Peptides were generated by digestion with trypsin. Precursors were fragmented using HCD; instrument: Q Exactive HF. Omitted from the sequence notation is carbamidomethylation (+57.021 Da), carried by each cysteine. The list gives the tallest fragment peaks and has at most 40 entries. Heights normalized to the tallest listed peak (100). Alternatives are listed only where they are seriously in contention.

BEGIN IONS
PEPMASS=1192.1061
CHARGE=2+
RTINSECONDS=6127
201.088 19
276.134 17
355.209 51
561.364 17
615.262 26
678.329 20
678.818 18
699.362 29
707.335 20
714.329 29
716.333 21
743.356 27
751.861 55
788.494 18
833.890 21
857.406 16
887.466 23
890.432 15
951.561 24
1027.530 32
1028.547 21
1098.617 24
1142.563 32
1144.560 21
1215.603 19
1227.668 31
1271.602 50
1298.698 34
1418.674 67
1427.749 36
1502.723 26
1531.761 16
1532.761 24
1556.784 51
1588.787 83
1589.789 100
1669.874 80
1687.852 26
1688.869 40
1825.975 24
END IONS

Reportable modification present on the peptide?
Nope.

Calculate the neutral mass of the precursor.
2382.198 Da, calculated as (m/z − 1.00728) × 2.

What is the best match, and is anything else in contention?
DLAEEGVLEEAEFYNITSLIK, near certain, 99%

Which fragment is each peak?
y5	561.364
y7	788.494
y8	951.561
y9	1098.617
y10	1227.668
y11	1298.698
y12	1427.749
y13	1556.784
y14	1669.874
y16	1825.975
b6	615.262
b7	714.329

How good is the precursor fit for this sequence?
Theoretical m/z 1192.0994; mass error +5.6 ppm.